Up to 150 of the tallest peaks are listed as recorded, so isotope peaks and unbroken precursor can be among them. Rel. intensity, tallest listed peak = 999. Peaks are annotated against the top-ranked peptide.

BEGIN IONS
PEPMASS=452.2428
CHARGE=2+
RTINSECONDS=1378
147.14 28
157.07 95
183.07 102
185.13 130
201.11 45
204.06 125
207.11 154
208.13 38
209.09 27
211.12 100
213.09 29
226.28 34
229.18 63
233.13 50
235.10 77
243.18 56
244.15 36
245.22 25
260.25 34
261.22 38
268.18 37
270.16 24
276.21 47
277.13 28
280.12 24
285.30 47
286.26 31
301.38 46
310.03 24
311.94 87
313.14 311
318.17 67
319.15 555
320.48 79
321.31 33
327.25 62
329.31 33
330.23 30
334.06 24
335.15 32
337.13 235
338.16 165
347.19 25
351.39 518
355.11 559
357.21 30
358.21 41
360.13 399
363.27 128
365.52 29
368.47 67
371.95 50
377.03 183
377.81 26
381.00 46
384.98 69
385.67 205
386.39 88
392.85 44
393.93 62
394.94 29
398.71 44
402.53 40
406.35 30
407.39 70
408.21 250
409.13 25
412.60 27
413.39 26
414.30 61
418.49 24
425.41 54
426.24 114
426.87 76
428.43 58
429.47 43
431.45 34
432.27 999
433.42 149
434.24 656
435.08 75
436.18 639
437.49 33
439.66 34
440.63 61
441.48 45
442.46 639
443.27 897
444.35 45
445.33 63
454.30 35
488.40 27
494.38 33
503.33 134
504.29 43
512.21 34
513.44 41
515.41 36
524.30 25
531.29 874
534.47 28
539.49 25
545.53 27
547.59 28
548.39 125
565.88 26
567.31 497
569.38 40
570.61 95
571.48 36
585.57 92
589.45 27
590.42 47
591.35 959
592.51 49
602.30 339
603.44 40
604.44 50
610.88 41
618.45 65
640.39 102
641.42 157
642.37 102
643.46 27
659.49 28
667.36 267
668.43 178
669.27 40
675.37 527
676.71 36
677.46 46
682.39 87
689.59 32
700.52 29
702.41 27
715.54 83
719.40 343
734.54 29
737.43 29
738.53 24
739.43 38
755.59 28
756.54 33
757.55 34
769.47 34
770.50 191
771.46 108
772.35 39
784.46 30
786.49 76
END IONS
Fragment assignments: 147.14 = y1 | 204.06 = y2 | 319.15 = y3 | 432.27 = y4 | 531.29 = y5 | 675.37 = y7 | 229.18 = b2 | 211.12 = b2-H2O | 268.18 = b3-H2O | 355.11 = b4-H2O | 567.31 = b6-H2O | 682.39 = b7-H2O | 443.27 = precursor-H2O^2+ | 433.42 = y4 isotope
Top candidate: EVGSVLDGK
Assignment confidence: almost certain
Formula: C38H66N10O15
Monoisotopic mass: 902.4709 Da
Precursor error: +0.1 ppm
Backbone bonds with an ion: 6 of 8
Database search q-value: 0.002
From protein: Small ribosomal subunit protein bS1 homolog (ypfD, P38494)
Location: 186-194
Taxon: Bacillus subtilis
Measured neutral mass: 902.471 Da
Stretches of unproven order: E1-V2, G3-S4

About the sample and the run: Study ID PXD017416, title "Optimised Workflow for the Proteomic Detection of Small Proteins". Sample origin: Bacillus subtilis subsp. subtilis str. 168. Experimental condition: strain: 168 trp+; material: cells (intracellular proteins); extract: Lys-C digest; method: LTQ Orbitrap Elite, CID. These are CID spectra. Expect fragment mass errors of up to 0.5 m/z.